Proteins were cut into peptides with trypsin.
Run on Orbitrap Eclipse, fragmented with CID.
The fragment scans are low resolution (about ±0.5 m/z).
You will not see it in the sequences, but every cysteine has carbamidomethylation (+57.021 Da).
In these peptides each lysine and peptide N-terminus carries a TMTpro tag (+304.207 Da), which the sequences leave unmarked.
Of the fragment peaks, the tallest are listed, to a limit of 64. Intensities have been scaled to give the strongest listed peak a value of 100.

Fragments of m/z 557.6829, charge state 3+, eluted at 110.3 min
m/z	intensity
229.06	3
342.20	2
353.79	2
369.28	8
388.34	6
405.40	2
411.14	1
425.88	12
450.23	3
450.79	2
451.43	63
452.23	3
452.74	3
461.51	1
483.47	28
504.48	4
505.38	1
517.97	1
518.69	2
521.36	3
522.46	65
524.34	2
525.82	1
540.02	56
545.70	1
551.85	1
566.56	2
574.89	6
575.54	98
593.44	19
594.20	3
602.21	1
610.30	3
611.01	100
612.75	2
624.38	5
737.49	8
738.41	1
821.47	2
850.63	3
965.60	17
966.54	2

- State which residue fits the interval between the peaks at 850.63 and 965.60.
  Between the peaks lies a gap of 114.97, matching aspartate (D), for which the residue mass is 115.03.

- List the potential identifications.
  GVYILDLAAK (very strong, 99%)

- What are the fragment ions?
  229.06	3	none
342.20	2	none
353.79	2	none
369.28	8	b4^2+
388.34	6	none
405.40	2	none
411.14	1	none
425.88	12	b5^2+
450.23	3	none
450.79	2	none
451.43	63	y1
452.23	3	none
452.74	3	none
461.51	1	none
483.47	28	b6^2+
504.48	4	y2-18
505.38	1	y2-18 M+1
517.97	1	none
518.69	2	none
521.36	3	none
522.46	65	y2
524.34	2	none
525.82	1	none
540.02	56	b7^2+
545.70	1	none
551.85	1	none
566.56	2	b8-18^2+
574.89	6	none
575.54	98	b8^2+
593.44	19	y3
594.20	3	none
602.21	1	none
610.30	3	none
611.01	100	b9^2+
612.75	2	none
624.38	5	b3
737.49	8	b4
738.41	1	b4 M+1
821.47	2	none
850.63	3	b5
965.60	17	b6
966.54	2	b6 M+1

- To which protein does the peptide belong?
  ATP-citrate synthase (Acly, Q91V92), residues 211 to 220.